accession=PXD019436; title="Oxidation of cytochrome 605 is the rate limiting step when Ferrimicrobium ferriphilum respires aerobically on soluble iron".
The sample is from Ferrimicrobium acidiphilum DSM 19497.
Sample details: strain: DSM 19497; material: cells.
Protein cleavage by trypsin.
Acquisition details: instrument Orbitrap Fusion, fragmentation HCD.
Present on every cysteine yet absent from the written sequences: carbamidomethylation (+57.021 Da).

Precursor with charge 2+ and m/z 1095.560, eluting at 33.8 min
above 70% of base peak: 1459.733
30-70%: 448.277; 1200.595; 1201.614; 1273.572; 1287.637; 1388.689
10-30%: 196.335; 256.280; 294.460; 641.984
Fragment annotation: 448.277: y4, 1200.595: y12, 1287.637: y13, 1388.689: y14, 1459.733: y15
Best candidate: TISTGATVATSSSSGYGTILTSK
Assignment confidence: low
Alternatives: none